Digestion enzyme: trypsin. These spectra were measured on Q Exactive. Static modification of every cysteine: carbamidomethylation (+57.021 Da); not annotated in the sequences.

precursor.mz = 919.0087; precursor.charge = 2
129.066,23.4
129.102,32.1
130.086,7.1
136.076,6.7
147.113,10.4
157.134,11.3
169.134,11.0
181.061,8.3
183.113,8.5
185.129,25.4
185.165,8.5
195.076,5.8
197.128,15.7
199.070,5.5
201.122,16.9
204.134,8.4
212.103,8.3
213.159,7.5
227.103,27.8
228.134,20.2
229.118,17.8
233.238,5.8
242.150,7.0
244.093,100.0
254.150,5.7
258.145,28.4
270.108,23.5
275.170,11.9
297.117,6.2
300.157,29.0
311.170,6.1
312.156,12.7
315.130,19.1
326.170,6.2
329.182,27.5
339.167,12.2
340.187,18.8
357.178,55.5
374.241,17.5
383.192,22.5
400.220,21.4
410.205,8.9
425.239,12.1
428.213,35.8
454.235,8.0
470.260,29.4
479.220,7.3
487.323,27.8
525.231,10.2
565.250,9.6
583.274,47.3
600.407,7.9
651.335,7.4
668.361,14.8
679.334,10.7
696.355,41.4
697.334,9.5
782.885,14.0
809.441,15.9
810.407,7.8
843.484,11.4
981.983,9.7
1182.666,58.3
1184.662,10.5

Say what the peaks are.
* 129.066 = b2
* 129.102 = y1-18
* 130.086 = y1-17
* 147.113 = y1
* 244.093 = b3
* 258.145 = y2-17
* 275.170 = y2
* 300.157 = int(ADL)
* 329.182 = a4
* 339.167 = b4-18
* 340.187 = int(PEL)
* 357.178 = b4
* 374.241 = y3
* 400.220 = a5
* 410.205 = b5-18
* 428.213 = b5
* 470.260 = int(LNEL)
* 487.323 = y4
* 583.274 = int(PELNE)
* 600.407 = y5
* 696.355 = int(PELNEL)
* 843.484 = y7
* 1182.666 = y10

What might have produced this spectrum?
{"GADLALNPELNELIVQK": 0.99}

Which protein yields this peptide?
pyridoxal kinase (pdxK, A0A0B7GWD6, Treponema phagedenis), residues 112 to 128.

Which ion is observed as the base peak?
The ion b3 gives the peak at m/z 244.093; it corresponds to the first 3 residues (GAD), charge 1+.